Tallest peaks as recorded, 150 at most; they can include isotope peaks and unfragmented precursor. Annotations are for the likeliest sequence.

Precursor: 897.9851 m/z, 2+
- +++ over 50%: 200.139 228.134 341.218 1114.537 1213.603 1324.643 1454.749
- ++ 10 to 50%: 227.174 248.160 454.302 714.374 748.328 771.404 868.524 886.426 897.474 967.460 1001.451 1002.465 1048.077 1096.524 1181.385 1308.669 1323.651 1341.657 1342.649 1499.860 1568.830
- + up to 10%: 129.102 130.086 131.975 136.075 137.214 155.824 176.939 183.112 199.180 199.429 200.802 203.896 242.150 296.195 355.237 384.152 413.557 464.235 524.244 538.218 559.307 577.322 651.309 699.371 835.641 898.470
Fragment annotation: 248.160 [y2+ +TK]; 464.235 [y4+ +TD]; 577.322 [y5+ +L]; 714.374 [y6+ +H]; 771.404 [y7+ +G]; 886.426 [y8+ +D]; 1001.451 [y9+ +D]; 1114.537 [y10+ +L]; 1213.603 [y11+ +V]; 1341.657 [y12+ +Q]; 1454.749 [y13+ +L]; 228.134 [b2+ +NI]; 341.218 [b3+ +L]; 454.302 [b4+ +L]; 129.102 [y1-H2O+]; 130.086 [y1-NH3+]; 559.307 [y5-H2O+]; 1096.524 [y10-H2O+]; 1323.651 [y12-H2O+]; 1324.643 [y12-NH3+]; 200.139 [a2+]; 199.180 [int IL-CO]; 227.174 [int IL]; 242.150 [int LQ]; 1342.649 [y12+ isotope]
Rank 1: NILLQVLDDGHLTDTK (confidence 0.99)
Calculated monoisotopic mass: 1793.9523 Da; Backbone bonds with an ion: 12 of 15; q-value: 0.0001; Protein's organism: Staphylococcus aureus; Stretches of unproven order: N1-I2, T13-D14, T15-K16

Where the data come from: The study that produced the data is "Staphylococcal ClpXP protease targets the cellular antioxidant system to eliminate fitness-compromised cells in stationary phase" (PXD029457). Organism(s): Staphylococcus aureus. Peptides were generated by digestion with trypsin. The mass spectrometer was Orbitrap Fusion Lumos.